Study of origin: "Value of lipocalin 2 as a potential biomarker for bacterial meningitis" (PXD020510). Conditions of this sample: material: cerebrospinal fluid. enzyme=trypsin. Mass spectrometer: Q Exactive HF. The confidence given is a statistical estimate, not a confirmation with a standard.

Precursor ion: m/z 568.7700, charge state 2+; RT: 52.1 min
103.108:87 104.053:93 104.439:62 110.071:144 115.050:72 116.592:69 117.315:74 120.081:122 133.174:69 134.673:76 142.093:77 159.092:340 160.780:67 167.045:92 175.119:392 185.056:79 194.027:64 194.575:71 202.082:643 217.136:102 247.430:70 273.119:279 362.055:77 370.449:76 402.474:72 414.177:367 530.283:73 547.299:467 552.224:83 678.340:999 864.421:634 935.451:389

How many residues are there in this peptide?
Its length is 9 residues.

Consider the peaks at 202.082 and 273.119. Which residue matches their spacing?
gap=71.037; residue=alanine (A); residue mass=71.037

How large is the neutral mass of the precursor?
Evaluating 2 × (m/z − 1.00728) gives 1135.525 Da.

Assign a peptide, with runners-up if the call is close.
SNAWMSWVR
Match probability: 99%

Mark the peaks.
175.119 [y1 +R], 547.299 [y4 +SWV], 678.340 [y5 +M], 864.421 [y6 +W], 935.451 [y7 +A], 202.082 [b2 +SN], 273.119 [b3 +A], 185.056 [b2-NH3], 104.053 [immonium M], 159.092 [immonium W]